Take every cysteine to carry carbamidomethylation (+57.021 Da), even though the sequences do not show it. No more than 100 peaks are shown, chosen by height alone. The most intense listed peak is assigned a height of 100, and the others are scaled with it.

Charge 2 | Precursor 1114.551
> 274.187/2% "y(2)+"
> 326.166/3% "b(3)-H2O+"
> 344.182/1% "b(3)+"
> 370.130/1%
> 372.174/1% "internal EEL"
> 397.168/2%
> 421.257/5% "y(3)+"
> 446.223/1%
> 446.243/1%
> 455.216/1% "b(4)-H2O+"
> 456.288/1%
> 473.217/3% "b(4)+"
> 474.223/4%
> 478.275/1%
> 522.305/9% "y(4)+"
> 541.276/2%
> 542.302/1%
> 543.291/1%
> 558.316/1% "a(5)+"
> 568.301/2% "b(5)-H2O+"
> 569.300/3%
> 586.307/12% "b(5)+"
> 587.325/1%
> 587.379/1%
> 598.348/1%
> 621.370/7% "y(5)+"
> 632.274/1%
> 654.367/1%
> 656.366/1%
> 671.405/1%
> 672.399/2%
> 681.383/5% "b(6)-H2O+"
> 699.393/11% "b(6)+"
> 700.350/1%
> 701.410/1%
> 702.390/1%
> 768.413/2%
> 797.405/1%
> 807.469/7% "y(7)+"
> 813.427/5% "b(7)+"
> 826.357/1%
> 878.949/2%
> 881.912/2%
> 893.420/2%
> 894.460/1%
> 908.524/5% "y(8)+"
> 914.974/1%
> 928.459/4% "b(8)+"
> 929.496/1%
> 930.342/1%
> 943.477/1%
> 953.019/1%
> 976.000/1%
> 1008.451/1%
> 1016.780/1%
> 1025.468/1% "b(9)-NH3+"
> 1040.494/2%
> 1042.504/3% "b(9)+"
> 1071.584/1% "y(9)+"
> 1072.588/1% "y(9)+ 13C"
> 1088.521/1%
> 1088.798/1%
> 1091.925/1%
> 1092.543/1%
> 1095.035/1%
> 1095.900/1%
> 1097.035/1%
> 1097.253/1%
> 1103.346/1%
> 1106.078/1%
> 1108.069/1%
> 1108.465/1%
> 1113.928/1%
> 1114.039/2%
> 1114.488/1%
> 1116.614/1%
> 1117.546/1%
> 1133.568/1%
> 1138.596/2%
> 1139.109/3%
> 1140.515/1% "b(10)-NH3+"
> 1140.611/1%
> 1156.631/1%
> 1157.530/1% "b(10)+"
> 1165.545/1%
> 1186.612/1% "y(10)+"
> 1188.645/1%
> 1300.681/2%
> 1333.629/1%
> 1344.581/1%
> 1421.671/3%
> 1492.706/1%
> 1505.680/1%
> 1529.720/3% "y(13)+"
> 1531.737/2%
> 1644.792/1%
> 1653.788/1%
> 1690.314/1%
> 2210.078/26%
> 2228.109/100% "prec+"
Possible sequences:
1. LTEELLNDNDYTSVVTFVR (confident)
Mods: none
Chemical formula: C98H154N24O35
Monoisotopic mass: 2227.1008 Da
Share of listed intensity explained: 62%
Protein: NAD(P)-binding domain-containing protein (Fjoh_3938, A5FCX2)
Residues: 16-34
Protein's organism: Flavobacterium johnsoniae
Residues the ladder does not order: L1-E3, S13-V14, V18-R19

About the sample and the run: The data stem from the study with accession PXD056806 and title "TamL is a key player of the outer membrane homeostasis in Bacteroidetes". Source species: Flavobacterium johnsoniae. Experimental condition: medium: CYE medium. The protease here was trypsin. Instrument = timsTOF Pro.